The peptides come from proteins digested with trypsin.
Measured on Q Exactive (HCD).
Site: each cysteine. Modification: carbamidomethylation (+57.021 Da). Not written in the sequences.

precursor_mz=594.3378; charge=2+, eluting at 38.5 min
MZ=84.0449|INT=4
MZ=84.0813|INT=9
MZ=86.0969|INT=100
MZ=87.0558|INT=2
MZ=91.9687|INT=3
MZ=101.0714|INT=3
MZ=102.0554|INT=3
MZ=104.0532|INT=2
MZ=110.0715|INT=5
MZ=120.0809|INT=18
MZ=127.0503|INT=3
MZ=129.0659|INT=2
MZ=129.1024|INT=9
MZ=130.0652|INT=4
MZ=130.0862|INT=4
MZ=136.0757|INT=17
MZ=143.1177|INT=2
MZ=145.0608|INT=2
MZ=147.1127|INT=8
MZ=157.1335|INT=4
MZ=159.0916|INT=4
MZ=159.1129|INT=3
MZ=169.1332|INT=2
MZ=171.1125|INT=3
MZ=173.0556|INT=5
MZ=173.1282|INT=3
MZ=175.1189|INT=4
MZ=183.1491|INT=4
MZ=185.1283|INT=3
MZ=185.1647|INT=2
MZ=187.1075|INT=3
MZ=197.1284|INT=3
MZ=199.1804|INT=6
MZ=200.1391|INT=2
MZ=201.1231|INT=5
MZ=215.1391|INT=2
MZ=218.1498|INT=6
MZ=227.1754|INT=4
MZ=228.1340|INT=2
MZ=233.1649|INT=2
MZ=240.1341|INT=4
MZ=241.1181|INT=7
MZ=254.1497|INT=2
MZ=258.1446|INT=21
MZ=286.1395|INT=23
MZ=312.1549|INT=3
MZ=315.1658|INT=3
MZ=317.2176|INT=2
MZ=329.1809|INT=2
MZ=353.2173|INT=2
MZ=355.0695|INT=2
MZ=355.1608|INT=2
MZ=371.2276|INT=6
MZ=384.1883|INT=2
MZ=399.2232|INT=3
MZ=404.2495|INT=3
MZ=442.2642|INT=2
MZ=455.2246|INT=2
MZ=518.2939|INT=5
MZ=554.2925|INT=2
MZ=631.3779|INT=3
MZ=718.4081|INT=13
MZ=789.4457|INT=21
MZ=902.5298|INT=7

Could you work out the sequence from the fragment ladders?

The precursor's neutral mass is 1186.661 Da, given m/z 594.3378 and charge 2+.

y ions read from the C-terminal end; the starting point is water plus a proton (19.018):
y1 147.1127: +128.0949 = K
y2 218.1498: +71.0371 = A
y3 317.2176: +99.0678 = V
y4 404.2495: +87.0319 = S
y5 518.2939: +114.0444 = N
y6 631.3779: +113.0840 = L/I
y7 718.4081: +87.0302 = S
y8 789.4457: +71.0376 = A
y9 902.5298: +113.0841 = L/I
End of the y ladder to MH+: 285.14 = a gap that fits E + R, or V + W (order open)

From a start of one proton (1.007), the b ions read from the N-terminal end:
b2 173.0556: +172.0483 = a gap that fits D + G (order open)
b3 286.1395: +113.0839 = L/I
b4 399.2232: +113.0837 = L/I

These singly charged ions give only part of the sequence: <gap 172.0483>LLASLNSVAK. Leu and Ile weigh the same, so both are written L.

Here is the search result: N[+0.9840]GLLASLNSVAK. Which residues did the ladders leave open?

- N[+0.9840]G: calculated 172.048, observed 172.0483
Its calculated mass is 1186.656 Da, and the precursor gives 1186.661.

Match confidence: 98%
What each peak is:
- imm. K-NH3, 84.08
- imm. L/I, 86.10
- imm. N, 87.06
- y1-H2O, 129.10
- y1-NH3, 130.09
- GL-CO internal, 143.12
- a2, 145.06
- y1, 147.11
- LA-CO internal, 157.13
- SV-CO internal, 159.11
- GL internal, 171.11
- b2, 173.06
- LA internal, 185.13
- SV internal, 187.11
- LL-CO internal, 199.18
- y2-H2O, 200.14
- y2-NH3, 201.12
- y2, 218.15
- LL internal, 227.18
- LN internal, 228.13
- a3, 258.14
- b3, 286.14
- SLN internal, 315.17
- y3, 317.22
- a4, 371.23
- b4, 399.22
- y4, 404.25
- y5, 518.29
- y6, 631.38
- y7, 718.41
- y8, 789.45
- y9, 902.53